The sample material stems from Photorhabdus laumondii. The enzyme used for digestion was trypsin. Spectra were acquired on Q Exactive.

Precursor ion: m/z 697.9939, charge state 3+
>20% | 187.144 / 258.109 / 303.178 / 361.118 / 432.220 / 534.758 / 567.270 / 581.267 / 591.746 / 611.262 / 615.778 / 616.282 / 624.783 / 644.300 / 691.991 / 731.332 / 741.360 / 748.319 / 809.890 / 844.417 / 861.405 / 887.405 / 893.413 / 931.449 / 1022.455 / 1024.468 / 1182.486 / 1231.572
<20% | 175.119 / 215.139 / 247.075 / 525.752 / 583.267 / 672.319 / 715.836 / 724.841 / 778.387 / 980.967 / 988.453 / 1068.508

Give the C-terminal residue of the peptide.
R, that is, arginine.

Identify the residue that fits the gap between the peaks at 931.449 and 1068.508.
The match is histidine (H): gap 137.059, residue mass 137.059.

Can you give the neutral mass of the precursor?
(m/z − 1.00728) × 3 = 2090.960 Da.

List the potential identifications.
MDNLHHIYHSLSPDEQR
How sure: confident
Close rivals: none close

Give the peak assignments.
175.119	y1
247.075	b2
258.109	EQ internal
303.178	y2
361.118	b3
432.220	y3
525.752	y9-H2O++
534.758	y9++
581.267	b9++
583.267	a5
611.262	b5
615.778	b10-H2O++
616.282	b10-H2O++ isotope
624.783	b10++
644.300	y5
672.319	b11-H2O++
691.991	prec-H2O+++
715.836	b12-H2O++
724.841	b12++
731.332	y6
741.360	y12++
748.319	b6
809.890	y13++
844.417	y7
861.405	b7
931.449	y8
980.967	y16++
1024.468	b8
1068.508	y9
1231.572	y10